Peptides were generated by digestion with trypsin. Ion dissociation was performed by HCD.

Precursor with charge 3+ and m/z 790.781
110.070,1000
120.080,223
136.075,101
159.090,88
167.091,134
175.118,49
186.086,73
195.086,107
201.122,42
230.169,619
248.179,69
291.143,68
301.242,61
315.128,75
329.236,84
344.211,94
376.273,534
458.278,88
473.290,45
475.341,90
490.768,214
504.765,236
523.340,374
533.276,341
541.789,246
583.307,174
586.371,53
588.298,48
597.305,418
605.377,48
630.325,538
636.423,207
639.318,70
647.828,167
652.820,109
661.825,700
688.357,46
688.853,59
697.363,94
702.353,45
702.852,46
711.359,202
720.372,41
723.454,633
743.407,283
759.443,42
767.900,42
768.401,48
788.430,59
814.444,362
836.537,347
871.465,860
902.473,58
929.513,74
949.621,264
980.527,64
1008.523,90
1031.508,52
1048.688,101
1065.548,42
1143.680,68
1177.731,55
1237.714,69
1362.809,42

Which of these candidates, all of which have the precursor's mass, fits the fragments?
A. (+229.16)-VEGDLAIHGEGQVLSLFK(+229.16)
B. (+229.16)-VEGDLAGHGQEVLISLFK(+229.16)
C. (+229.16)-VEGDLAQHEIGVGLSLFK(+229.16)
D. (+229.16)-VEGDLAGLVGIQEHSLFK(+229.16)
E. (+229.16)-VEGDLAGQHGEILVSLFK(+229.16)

B fits best.

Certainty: high
Fragment ions: imm(H) = 110.070, b_7 = 871.465, b_11++ = 661.825, y_4 = 723.454, tag ion = 230.169, b_4 = 630.325, y_1 = 376.273, b_10++ = 597.305, y_2 = 523.340, b_6 = 814.444, y_5 = 836.537, b_9++ = 533.276, b_5 = 743.407, y_6 = 949.621, b_8++ = 504.765, imm(F) = 120.080, y_3 = 636.423, b_12++ = 711.359, internal GH-CO = 167.091, b_11-H2O++ = 652.820, internal GH = 195.086, y_7 = 1048.688, b_8 = 1008.523, b_2 = 458.278, b_1 = 329.236, internal GQE = 315.128, internal GQ = 186.086, a_8 = 980.527, a_1 = 301.242, y_8 = 1177.731, b_13++ 13C = 768.401, b_10-H2O++ = 588.298, b_12-NH3++ = 702.852, b_12-H2O++ = 702.353, b_9 = 1065.548, internal IS = 201.122, b_13++ = 767.900, y_10 = 1362.809